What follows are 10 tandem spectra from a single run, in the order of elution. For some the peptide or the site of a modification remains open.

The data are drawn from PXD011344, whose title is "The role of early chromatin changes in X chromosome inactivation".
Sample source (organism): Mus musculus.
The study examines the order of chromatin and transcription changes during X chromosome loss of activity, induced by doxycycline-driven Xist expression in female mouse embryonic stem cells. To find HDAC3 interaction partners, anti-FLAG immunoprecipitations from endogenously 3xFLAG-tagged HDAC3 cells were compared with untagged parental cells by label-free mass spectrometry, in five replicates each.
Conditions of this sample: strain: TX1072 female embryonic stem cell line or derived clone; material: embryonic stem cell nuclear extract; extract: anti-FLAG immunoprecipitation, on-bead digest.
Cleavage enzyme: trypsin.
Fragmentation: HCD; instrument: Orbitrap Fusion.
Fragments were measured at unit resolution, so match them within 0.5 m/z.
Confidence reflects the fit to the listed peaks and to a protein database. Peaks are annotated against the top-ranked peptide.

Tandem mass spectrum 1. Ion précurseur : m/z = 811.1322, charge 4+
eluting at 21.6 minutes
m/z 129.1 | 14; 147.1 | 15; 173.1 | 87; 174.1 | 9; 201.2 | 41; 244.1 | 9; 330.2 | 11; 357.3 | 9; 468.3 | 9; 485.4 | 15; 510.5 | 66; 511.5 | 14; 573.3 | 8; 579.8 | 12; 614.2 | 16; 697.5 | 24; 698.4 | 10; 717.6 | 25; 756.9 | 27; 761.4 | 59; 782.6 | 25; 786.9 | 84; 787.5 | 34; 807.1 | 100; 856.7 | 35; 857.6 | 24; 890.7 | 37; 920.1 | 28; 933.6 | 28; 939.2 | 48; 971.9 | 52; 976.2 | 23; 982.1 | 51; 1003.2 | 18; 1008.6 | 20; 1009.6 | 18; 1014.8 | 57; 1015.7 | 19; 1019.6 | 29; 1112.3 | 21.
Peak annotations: 147.1 = y1 | 357.3 = y3 | 485.4 = y4 | 697.5 = y6 | 1019.6 = y9 | 510.5 = y9^2 | 756.9 = y13^2 | 614.2 = y16^3 | 890.7 = y23^3 | 933.6 = y24^3 | 971.9 = y25^3 | 1014.8 = y26^3 | 201.2 = b2 | 330.2 = b3 | 573.3 = b5 | 787.5 = b7 | 1112.3 = b19^2 | 920.1 = b24^3 | 129.1 = y1-H2O | 468.3 = y4-NH3 | 939.2 = y25-H3PO4^3 | 982.1 = y26-H3PO4^3 | 173.1 = a2 | 579.8 = b10^2 or y15^3 | 786.9 = prec-H3PO4^4 | 807.1 = prec-H2O^4 | 698.4 = y6 isotope
What it could be:
* SLENETLNKEEDCHSPTS(+79.97)KPPKPDQPLK (0.45)
* SLENETLNKEEDCHS(+79.97)PTSKPPKPDQPLK (0.35)
* SLENETLNKEEDCHSPT(+79.97)SKPPKPDQPLK (0.20)
The fragments leave the site open.

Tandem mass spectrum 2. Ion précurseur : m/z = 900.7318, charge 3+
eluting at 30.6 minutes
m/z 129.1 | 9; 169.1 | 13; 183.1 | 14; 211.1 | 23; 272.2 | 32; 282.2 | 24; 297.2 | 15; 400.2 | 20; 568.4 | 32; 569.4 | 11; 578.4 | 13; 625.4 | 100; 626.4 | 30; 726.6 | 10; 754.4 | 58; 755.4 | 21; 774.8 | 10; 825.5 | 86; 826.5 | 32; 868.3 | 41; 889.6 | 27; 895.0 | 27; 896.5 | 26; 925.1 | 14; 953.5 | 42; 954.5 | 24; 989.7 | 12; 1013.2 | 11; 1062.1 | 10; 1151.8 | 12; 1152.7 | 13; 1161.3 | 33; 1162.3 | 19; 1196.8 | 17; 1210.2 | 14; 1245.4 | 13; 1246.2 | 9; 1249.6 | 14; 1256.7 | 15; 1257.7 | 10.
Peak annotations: 272.2 = y2 | 400.2 = y4 | 568.4 = y6 | 625.4 = y7 | 754.4 = y8 | 825.5 = y9 | 896.5 = y10 | 953.5 = y11 | 726.6 = y15^2 | 1062.1 = y21^2 | 1210.2 = y24^2 | 211.1 = b2 | 282.2 = b3 | 578.4 = b6 | 1249.6 = b12 | 1152.7 = y23-H2O^2 | 1196.8 = y25-H3PO4^2 | 889.6 = b18-H3PO4^2 | 925.1 = b19-H3PO4^2 | 989.7 = b20-H3PO4^2 | 183.1 = a2 | 774.8 = y16-H2O^2 or y23^3 | 1161.3 = y23^2 or y24-H3PO4^2 | 1245.4 = y26-H3PO4^2 or y25^2 | 868.3 = prec-H3PO4^3 | 895.0 = prec-H2O^3 | 569.4 = y6 isotope | 626.4 = y7 isotope | 755.4 = y8 isotope | 826.5 = y9 isotope | 954.5 = y11 isotope
What it could be:
* LPAPAKPEQDSDS(+79.97)DSEGAAEGPAGAPR (0.55)
* LPAPAKPEQDSDSDS(+79.97)EGAAEGPAGAPR (0.25)
* LPAPAKPEQDS(+79.97)DSDSEGAAEGPAGAPR (0.20)
The fragments leave the site open.

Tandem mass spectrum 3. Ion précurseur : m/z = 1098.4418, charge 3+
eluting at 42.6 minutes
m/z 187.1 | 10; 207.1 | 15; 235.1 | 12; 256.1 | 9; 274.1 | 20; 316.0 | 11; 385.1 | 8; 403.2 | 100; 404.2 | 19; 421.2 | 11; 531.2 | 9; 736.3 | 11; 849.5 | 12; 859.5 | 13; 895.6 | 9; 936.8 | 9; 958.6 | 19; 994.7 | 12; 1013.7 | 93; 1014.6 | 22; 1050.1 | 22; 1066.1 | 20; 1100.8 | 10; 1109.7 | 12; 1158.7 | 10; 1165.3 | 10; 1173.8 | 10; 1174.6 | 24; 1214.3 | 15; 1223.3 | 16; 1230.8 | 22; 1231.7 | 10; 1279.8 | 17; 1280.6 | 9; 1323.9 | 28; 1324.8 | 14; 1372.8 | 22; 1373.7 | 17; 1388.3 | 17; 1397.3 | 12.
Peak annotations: 403.2 = y4 | 531.2 = y5 | 895.6 = y16^2 | 1100.8 = y19^2 | 1158.7 = y20^2 | 1223.3 = y21^2 | 1279.8 = y22^2 | 1372.8 = y24^2 | 235.1 = b2 | 421.2 = b4 | 736.3 = b7 | 849.5 = b8 | 385.1 = y4-H2O | 994.7 = y18-H3PO4^2 | 1109.7 = y20-H3PO4^2 | 1230.8 = y22-H3PO4^2 | 1323.9 = y24-H3PO4^2 | 1388.3 = y25-H3PO4^2 | 274.1 = b3-H2O | 1397.3 = b25-H3PO4^2 | 207.1 = a2 | 958.6 = y25^3 or b25-H2O^3 | 1066.1 = prec-H3PO4^3 | 404.2 = y4 isotope
What it could be:
* FSGEEGEIEDDES(+79.97)GTENREEKDSLQPSAE (0.45)
* FSGEEGEIEDDESGTENREEKDS(+79.97)LQPSAE (0.35)
* FSGEEGEIEDDESGT(+79.97)ENREEKDSLQPSAE (0.05)
* other (0.15)
The fragments leave the site open.

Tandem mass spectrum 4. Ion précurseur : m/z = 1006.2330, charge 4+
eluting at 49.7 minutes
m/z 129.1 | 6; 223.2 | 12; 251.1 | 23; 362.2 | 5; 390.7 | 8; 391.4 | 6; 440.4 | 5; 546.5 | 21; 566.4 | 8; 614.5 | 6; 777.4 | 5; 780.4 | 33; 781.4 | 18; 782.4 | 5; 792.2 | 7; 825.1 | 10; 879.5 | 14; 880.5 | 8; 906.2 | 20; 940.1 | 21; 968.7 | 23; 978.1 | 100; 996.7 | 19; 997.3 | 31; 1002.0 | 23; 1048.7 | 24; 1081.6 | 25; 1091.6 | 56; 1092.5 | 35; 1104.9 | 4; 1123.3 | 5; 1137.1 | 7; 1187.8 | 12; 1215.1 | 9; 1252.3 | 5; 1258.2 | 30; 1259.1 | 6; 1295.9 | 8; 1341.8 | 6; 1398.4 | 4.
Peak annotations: 780.4 = y7 | 390.7 = y7^2 | 879.5 = y8 | 440.4 = y8^2 | 1091.6 = y10 | 546.5 = y10^2 | 825.1 = y15^2 | 996.7 = y27^3 | 251.1 = b2 | 777.4 = b6 | 566.4 = b9^2 | 1123.3 = b19^2 | 362.2 = b3-H2O | 223.2 = a2 | 781.4 = y7 isotope | 880.5 = y8 isotope | 1092.5 = y10 isotope
What it could be:
* HLESFYEKPPPGFIKEDETKPEDCIPDVPGNEHAR as its M+1 isotope (0.90)
Bonds covered: 9 of 34

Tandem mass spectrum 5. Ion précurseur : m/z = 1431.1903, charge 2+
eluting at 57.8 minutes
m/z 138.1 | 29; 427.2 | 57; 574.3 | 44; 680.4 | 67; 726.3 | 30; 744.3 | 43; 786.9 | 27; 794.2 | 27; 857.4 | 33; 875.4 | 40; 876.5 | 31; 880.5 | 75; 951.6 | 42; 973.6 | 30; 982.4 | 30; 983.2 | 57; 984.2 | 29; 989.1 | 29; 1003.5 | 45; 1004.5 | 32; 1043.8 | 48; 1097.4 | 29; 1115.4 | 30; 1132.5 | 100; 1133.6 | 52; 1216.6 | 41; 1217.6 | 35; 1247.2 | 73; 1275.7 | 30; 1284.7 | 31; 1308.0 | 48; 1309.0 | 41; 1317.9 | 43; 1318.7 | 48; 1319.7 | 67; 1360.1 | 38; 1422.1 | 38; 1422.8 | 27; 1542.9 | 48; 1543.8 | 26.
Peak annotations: 680.4 = y6 | 880.5 = y8 | 951.6 = y9 | 1216.6 = y11 | 1317.9 = y12 | 1542.9 = y14 | 427.2 = b4 | 574.3 = b5 | 875.4 = b8 | 1003.5 = b9 | 1132.5 = b10 | 1318.7 = b11 | 744.3 = b7-H2O | 1115.4 = b10-NH3 | 1422.1 = prec-H2O^2 | 1004.5 = b9 isotope | 1133.6 = b10 isotope | 1217.6 = y11 isotope
What it could be:
* AAHFFSTLQEWPQTHQASISYTGPR as its M+1 isotope (0.75)
* AAHFFSTLQ(+0.98)EWPQTHQASISYTGPR (0.10)
* other (0.15)

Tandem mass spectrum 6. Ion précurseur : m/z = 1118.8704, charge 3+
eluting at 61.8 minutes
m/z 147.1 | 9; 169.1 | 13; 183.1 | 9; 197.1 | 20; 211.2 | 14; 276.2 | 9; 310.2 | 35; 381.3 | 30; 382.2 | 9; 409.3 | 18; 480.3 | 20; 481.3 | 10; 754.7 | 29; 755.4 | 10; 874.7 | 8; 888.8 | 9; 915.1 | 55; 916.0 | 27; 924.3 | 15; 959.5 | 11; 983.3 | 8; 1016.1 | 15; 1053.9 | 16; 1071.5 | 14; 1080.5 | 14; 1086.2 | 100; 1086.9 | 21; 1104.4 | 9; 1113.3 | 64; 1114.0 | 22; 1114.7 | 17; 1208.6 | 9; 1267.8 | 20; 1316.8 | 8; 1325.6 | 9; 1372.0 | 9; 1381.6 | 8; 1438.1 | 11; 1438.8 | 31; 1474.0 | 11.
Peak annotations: 147.1 = y1 | 276.2 = y2 | 1071.5 = y9 | 1208.6 = y10 | 1267.8 = y22^2 | 1325.6 = y23^2 | 1474.0 = y26^2 | 1016.1 = y27^3 | 1053.9 = y28^3 | 1086.2 = y29^3 | 197.1 = b2 | 310.2 = b3 | 409.3 = b4 | 480.3 = b5 | 888.8 = b16^2 | 924.3 = b17^2 | 169.1 = a2 | 381.3 = a4 | 1438.1 = y25^2 or b26-H2O^2 | 1113.3 = prec-H2O^3
What it could be:
* VPLVAPEDLRDDVIEN(+0.98)APTTHTEEYSGEEK (0.30)
* other (0.70)

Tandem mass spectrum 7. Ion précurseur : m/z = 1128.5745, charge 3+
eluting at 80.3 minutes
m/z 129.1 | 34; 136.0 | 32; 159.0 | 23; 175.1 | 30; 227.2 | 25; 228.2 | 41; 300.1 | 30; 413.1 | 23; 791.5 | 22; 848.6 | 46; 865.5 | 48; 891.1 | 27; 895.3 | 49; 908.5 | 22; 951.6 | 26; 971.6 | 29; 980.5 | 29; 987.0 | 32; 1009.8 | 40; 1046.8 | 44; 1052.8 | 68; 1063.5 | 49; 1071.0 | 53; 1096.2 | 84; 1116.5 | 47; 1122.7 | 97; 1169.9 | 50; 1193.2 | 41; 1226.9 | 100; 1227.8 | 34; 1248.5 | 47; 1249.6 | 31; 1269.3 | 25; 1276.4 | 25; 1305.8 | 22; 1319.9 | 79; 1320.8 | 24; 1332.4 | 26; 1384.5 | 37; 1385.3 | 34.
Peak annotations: 175.1 = y1 | 1226.9 = y21^2 | 1276.4 = y22^2 | 1319.9 = y23^2 | 1384.5 = y24^2 | 1009.8 = y27^3 | 1052.8 = y28^3 | 228.2 = b2 | 1305.8 = b13
What it could be:
* VQETSAESVDATSHQLQELRSELLVVTQER as its M+1 isotope (0.65)
* VQETSAESVDATSHQLQELRSELLVVTQ(+0.98)ER (0.05)
* VQETSAESVDATSHQLQ(+0.98)ELRSELLVVTQER (0.05)
* VQETSAESVDATSHQ(+0.98)LQELRSELLVVTQER (0.05)
* other (0.20)
A deamidated peptide is hard to tell from a heavier isotope of the unmodified one.

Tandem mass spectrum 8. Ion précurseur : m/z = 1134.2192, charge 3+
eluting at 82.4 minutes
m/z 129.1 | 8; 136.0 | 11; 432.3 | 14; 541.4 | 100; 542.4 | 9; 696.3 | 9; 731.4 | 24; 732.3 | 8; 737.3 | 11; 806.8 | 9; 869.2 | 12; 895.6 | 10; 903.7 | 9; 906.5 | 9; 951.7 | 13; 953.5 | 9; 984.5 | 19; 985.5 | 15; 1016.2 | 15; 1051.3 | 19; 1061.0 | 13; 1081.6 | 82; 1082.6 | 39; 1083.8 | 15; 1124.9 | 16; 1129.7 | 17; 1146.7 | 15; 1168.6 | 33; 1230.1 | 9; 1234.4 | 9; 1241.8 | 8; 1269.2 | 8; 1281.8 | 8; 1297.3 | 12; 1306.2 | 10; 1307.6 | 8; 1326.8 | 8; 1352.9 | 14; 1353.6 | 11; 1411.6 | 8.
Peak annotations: 432.3 = y4 | 731.4 = y7 | 984.5 = y10 | 1081.6 = y11 | 541.4 = y11^2 | 1168.6 = y12 | 1281.8 = y13 | 1352.9 = y26^2 | 696.3 = b7 | 895.6 = b17^2 | 136.0 = Imm-Y | 732.3 = y7 isotope | 985.5 = y10 isotope | 1082.6 = y11 isotope
What it could be:
* YSDGGTDPALTRPEMPTLESLSPPGVPSDGISR as its M+1 isotope (0.90)
Bonds covered: 8 of 32

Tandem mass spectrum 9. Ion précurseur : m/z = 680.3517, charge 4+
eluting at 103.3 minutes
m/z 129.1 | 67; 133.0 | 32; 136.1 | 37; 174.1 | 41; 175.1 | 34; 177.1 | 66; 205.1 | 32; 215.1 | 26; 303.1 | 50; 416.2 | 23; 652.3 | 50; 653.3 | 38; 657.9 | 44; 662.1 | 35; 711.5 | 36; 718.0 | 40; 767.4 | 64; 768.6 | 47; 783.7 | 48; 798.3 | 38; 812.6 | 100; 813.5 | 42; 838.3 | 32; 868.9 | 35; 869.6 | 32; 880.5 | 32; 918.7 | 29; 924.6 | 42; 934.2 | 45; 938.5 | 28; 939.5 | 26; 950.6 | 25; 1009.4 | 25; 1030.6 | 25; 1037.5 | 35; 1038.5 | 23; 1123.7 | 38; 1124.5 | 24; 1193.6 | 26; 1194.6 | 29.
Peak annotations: 652.3 = y5 | 767.4 = y6 | 880.5 = y7 | 1009.4 = y8 | 1193.6 = y10 | 718.0 = y12^2 | 783.7 = y13^2 | 205.1 = b2 | 938.5 = b9 | 1037.5 = b10 | 918.7 = b17^2 | 177.1 = a2 | 136.1 = Imm-Y | 1038.5 = b10 isotope
What it could be:
* GFMDGKQACVLMIKALELDSNLYR as its M+3 isotope (0.90)
Bonds covered: 10 of 23

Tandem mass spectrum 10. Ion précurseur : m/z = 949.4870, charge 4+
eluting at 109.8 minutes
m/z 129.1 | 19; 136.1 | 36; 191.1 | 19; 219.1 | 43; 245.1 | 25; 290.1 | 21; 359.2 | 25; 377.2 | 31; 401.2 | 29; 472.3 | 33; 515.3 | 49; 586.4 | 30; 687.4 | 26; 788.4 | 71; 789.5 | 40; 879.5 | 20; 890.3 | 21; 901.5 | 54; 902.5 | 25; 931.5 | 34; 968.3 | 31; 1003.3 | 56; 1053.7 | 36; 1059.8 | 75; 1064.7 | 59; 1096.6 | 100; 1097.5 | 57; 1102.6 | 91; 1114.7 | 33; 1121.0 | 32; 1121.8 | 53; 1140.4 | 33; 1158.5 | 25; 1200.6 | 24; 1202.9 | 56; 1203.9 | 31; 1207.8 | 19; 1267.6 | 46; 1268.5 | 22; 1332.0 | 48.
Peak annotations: 515.3 = y4 | 586.4 = y5 | 687.4 = y6 | 901.5 = y8 | 1114.7 = y10 | 1064.7 = y19^2 | 1121.0 = y20^2 | 1202.9 = y21^2 | 1267.6 = y22^2 | 1332.0 = y23^2 | 1059.8 = y28^3 | 219.1 = b2 | 290.1 = b3 | 377.2 = b4 | 129.1 = y1-H2O | 401.2 = y3-NH3 | 359.2 = b4-H2O | 472.3 = b5-H2O | 191.1 = a2 | 788.4 = y7 or b8 | 136.1 = Imm-Y | 902.5 = y8 isotope
What it could be:
* FAASIQGLSEQEEYLCVQIKELEANVLTTAPDRK as its M+1 isotope (0.50)
* FAASIQGLSEQEEYLCVQ(+0.98)IKELEANVLTTAPDRK (0.15)
* FAASIQ(+0.98)GLSEQEEYLCVQIKELEANVLTTAPDRK (0.10)
* FAASIQGLSEQ(+0.98)EEYLCVQIKELEANVLTTAPDRK (0.05)
* other (0.20)